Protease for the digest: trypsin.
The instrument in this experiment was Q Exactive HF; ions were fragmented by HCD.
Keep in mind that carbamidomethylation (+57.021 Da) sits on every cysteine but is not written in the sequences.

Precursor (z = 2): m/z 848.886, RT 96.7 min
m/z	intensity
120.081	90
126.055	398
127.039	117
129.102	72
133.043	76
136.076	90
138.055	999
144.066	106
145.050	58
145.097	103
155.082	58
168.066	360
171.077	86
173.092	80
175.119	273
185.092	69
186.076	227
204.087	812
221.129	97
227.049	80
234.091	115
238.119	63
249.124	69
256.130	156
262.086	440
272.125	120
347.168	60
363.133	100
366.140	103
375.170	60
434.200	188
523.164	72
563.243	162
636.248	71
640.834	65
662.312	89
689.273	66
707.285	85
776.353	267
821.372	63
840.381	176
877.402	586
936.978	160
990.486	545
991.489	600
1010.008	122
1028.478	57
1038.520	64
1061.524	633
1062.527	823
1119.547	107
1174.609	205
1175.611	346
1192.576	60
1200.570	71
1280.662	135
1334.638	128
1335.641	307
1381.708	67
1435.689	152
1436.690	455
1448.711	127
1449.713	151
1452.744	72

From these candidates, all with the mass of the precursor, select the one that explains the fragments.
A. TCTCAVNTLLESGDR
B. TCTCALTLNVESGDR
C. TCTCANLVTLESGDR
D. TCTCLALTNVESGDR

Final answer: D, TCTCLALTNVESGDR. Matched ions (b and y): 10 for A, 14 for B, 10 for C and 17 for D.

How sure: 0.99
Peak identities:
1062.53: y10 M+1
1061.52: y10
991.49: y9 M+1
877.40: y8
990.49: y9
262.09: b2
175.12: y1
776.35: y7
1174.61: y11
434.20: y4
563.24: y5
1435.69: y13
1334.64: y12
234.09: a2
363.13: b3
662.31: y6
707.29: b6
133.04: immonium C(cam)
523.16: b4
636.25: b5
689.27: b6-H2O
375.17: internal TCL
347.17: y3